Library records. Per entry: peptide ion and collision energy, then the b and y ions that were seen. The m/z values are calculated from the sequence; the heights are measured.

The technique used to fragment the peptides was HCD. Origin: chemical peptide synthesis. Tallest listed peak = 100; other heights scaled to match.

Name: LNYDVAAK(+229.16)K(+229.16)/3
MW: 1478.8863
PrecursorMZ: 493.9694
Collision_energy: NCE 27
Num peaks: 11
228.134 30 b2
367.270 9 y2^2+
376.276 9 y1
391.198 4 b3
402.789 22 y3^2+
438.308 84 y4^2+
487.842 47 y5^2+
506.225 5 b4
545.355 60 y6^2+
626.887 100 y7^2+
683.908 21 y8^2+

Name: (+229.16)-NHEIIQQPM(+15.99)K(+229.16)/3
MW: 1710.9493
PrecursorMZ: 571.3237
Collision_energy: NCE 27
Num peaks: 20
305.661 20 b3^2+
310.686 69 y3^2+
362.203 44 b4^2+
374.715 4 y4^2+
376.276 9 y1
418.745 29 b5^2+
438.744 7 y5^2+
481.272 4 b2
482.774 64 b6^2+
495.286 2 y6^2+
523.311 7 y2
546.804 71 b7^2+
610.315 13 b3
620.364 100 y3
723.399 20 b4
748.422 9 y4
836.483 24 b5
876.481 4 y5
964.541 11 b6
1092.600 9 b7

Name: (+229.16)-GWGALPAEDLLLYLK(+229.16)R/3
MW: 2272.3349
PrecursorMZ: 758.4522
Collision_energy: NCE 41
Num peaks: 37
175.119 26 y1
287.192 23 b1
323.234 2 y3^2+
404.766 5 y4^2+
461.308 7 y5^2+
473.271 13 b2
517.850 5 y6^2+
530.292 32 b3
532.377 5 y2
574.392 34 y7^2+
601.330 90 b4
631.905 7 y8^2+
645.461 7 y3
696.427 3 y9^2+
714.414 100 b5
731.945 2 y10^2+
780.472 26 y11^2+
808.524 17 y4
811.466 1 b6
837.014 5 y12^2+
872.532 1 y13^2+
882.503 6 b7
901.043 3 y14^2+
921.608 17 y5
1011.546 4 b8
1034.692 11 y6
1050.119 3 b15^2+
1126.573 32 b9
1147.776 11 y7
1239.657 6 b10
1262.803 7 y8
1352.741 3 b11
1391.846 4 y9
1462.883 4 y10
1465.825 2 b12
1559.936 25 y11
1673.020 2 y12

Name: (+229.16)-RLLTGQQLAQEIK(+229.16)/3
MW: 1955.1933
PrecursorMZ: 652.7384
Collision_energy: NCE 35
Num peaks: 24
193.639 3 b1^2+
245.184 3 y2^2+
373.734 3 y4^2+
376.276 100 y1
385.758 2 b5^2+
386.271 6 b1
449.787 15 b6^2+
489.360 47 y2
513.817 83 b7^2+
570.359 57 b8^2+
605.877 40 b9^2+
618.402 40 y3
622.364 5 y9^2+
669.906 22 b10^2+
729.430 18 y11^2+
734.428 20 b11^2+
746.461 39 y4
790.970 3 b12^2+
817.498 54 y5
898.567 18 b6
930.582 15 y6
1026.626 14 b7
1139.710 6 b8
1210.747 9 b9

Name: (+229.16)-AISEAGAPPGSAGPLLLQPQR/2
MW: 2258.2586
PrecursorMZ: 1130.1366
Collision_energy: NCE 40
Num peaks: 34
175.119 18 y1
301.207 83 b1
303.178 1 y2
400.230 28 y3
414.291 46 b2
501.323 32 b3
528.289 8 y4
630.366 57 b4
641.373 10 y5
667.383 2 y13^2+
701.403 38 b5
715.909 9 y14^2+
754.457 7 y6
758.425 100 b6
829.462 65 b7
867.541 1 y7
926.514 3 b8
964.594 11 y8
1021.615 17 y9
1080.589 1 b10
1092.652 10 y10
1167.621 2 b11
1179.684 6 y11
1236.706 14 y12
1238.658 3 b12
1295.679 4 b13
1333.759 31 y13
1430.811 73 y14
1501.849 8 y15
1558.870 18 y16
1629.907 16 y17
1758.950 5 y18
1845.982 11 y19
1959.066 4 y20

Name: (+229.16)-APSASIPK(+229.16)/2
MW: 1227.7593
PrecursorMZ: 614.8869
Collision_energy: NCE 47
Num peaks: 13
301.207 49 b1
376.276 18 y1
398.260 2 b2
473.328 100 y2
485.292 8 b3
556.329 15 b4
586.413 3 y3
643.361 30 b5
673.445 2 y4
744.482 1 y5
756.445 4 b6
831.514 2 y6
928.567 3 y7

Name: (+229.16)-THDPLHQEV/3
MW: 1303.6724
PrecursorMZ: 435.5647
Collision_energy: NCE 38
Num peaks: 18
118.086 21 y1
234.642 92 b2^2+
292.156 85 b3^2+
331.218 54 b1
340.682 30 b4^2+
361.695 2 y6^2+
375.187 5 y3
397.224 10 b5^2+
465.753 16 b6^2+
468.277 39 b2
512.246 15 y4
529.783 4 b7^2+
583.304 100 b3
625.330 3 y5
680.357 13 b4
722.383 7 y6
793.441 50 b5
930.500 2 b6

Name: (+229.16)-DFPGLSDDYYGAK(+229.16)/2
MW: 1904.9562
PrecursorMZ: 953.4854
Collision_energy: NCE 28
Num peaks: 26
345.197 100 b1
376.276 38 y1
447.313 14 y2
492.266 60 b2
504.334 37 y3
589.318 7 b3
646.340 13 b4
667.398 24 y4
707.856 10 y11^2+
759.424 17 b5
781.390 7 y12^2+
830.461 50 y5
846.456 6 b6
945.488 29 y6
961.483 27 b7
1060.515 11 y7
1076.510 47 b8
1147.547 23 y8
1239.573 13 b9
1260.631 7 y9
1317.652 14 y10
1402.636 13 b10
1414.705 55 y11
1459.658 7 b11
1530.695 6 b12
1561.774 17 y12

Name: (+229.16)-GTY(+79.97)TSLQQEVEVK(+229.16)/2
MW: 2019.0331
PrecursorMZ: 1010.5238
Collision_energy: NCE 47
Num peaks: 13
287.192 70 b1
376.276 100 y1
388.239 74 b2
475.344 46 y2
604.387 24 y3
631.269 27 b3
703.455 11 y4
732.317 18 b4
819.349 25 b5
832.498 5 y5
932.433 9 b6
1060.491 14 b7
1317.593 3 b9

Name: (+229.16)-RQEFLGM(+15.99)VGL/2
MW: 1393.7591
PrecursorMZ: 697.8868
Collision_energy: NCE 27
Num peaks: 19
132.102 4 y1
189.123 9 y2
288.192 13 y3
386.271 5 b1
435.227 3 y4
452.266 12 b5^2+
480.777 4 b6^2+
492.249 4 y5
514.330 2 b2
554.295 68 b7^2+
603.829 100 b8^2+
632.339 66 b9^2+
643.372 17 b3
752.401 6 y7
790.441 7 b4
903.525 11 b5
960.546 3 b6
1107.582 8 b7
1206.650 2 b8

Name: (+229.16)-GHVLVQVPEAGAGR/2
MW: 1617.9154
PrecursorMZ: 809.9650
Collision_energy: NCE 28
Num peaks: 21
175.119 70 y1
232.140 5 y2
287.192 23 b1
360.199 4 y4
424.251 67 b2
431.236 63 y5
481.803 7 b7^2+
523.319 100 b3
636.403 68 b4
657.331 68 y7
666.873 54 y13^2+
735.471 53 b5
756.400 31 y8
863.530 53 b6
884.458 55 y9
962.598 60 b7
983.527 55 y10
1096.611 70 y11
1188.694 14 b9
1195.679 23 y12
1332.738 6 y13

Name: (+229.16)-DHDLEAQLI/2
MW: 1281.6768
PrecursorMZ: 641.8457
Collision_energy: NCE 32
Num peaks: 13
132.102 5 y1
245.186 18 y2
355.687 21 b4^2+
420.208 100 b5^2+
455.727 92 b6^2+
482.256 5 b2
519.756 97 b7^2+
576.298 13 b8^2+
597.283 24 b3
710.367 18 b4
839.410 24 b5
910.447 37 b6
1038.505 21 b7

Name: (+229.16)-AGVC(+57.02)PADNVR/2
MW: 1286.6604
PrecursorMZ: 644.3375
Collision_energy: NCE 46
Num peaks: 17
175.119 71 y1
274.187 17 y2
301.207 32 b1
358.229 68 b2
388.230 100 y3
457.297 87 b3
503.257 8 y4
574.294 4 y5
617.328 75 b4
671.347 21 y6
714.381 1 b5
785.418 4 b6
831.378 8 y7
900.445 18 b7
930.446 2 y8
987.468 7 y9
1014.488 4 b8